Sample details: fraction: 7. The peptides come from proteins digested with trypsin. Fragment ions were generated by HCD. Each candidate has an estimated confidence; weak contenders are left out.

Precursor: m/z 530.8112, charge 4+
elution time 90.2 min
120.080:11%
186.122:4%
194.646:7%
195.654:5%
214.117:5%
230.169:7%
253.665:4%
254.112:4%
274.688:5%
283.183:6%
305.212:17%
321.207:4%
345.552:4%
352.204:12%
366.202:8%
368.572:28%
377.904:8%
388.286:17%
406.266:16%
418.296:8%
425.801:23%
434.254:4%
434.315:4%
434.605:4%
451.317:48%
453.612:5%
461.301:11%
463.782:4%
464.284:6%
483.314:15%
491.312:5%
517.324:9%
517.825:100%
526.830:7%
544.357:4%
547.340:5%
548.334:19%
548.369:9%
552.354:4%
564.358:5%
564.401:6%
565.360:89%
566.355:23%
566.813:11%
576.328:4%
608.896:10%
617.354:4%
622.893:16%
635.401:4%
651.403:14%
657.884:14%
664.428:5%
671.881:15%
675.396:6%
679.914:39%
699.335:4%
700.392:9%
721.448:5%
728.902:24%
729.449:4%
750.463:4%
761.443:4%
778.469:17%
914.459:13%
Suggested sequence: (tmtpro)-IK(tmtpro)DS(ph)PLGGVNK(tmtpro) (firm, 99%)
Modified residues: a TMTpro tag on the N-terminus, a TMTpro tag on K2, phosphorylation on S4 and a TMTpro tag on K11 | Monoisotopic mass: 2119.2224 Da | Precursor mass error: -3.2 ppm | Intensity explained: 64% | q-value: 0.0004 | Measured neutral mass: 2119.216 Da
Fragment ions: 186.122 VN-CO internal, 214.117 VN internal, 283.183 y(2)++, 305.212 tag ion, 418.296 b(1)+, 425.801 b(2)++, 451.317 y(1)+, 483.314 b(3)++, 517.825 b(4)-H3PO4++, 548.334 y(2)-NH3+, 565.360 y(2)+, 566.355 b(5)-H3PO4++, 566.813 b(4)++, 622.893 b(6)-H3PO4++, 651.403 b(7)-H3PO4++, 664.428 y(3)+, 671.881 b(6)++, 679.914 b(8)-H3PO4++, 700.392 b(7)++, 721.448 y(4)+, 728.902 b(8)++, 729.449 b(9)-H3PO4++, 761.443 y(5)-NH3+, 778.469 y(5)+